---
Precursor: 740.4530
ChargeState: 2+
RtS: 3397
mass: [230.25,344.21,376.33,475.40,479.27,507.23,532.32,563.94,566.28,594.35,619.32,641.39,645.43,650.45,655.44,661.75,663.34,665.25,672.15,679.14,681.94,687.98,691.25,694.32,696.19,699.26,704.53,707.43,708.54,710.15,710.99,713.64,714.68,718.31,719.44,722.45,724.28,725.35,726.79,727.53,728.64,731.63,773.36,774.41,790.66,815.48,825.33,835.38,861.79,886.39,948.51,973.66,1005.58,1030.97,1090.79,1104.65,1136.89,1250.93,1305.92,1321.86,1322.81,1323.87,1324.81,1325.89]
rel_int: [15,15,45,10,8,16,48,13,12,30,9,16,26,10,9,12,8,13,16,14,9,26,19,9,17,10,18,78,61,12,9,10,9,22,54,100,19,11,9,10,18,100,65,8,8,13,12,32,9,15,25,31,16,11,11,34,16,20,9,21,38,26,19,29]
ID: [TMT6plex]-NYGTK[Acetyl]LGVK[TMT6plex]
Match confidence: 0.99
Molecular formula: C62[13C]8H116N14[15N]2O18; Calculated mass: 1478.8863 Da; Precursor error: +3.5 ppm; Explained intensity: 30%; Observed mass: 1478.891 Da; Residues whose order the peaks leave open: G3-T4
Ions assigned:
- 376.33: y1
- 475.40: y2
- 532.32: y3
- 645.43: y4
- 815.48: y5
- 973.66: y7
- 344.21: b1
- 507.23: b2
- 665.25: b4
- 835.38: b5
- 948.51: b6
- 1005.58: b7
- 1104.65: b8
- 479.27: a2
- 731.63: parent-H2O 2+

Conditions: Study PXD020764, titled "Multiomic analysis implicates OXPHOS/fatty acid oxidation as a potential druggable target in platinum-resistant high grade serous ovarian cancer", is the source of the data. The sample derives from Homo sapiens. For digestion, trypsin was used. Instrument: Orbitrap Fusion (fragmentation by CID). Fragment tolerance: 0.5 m/z.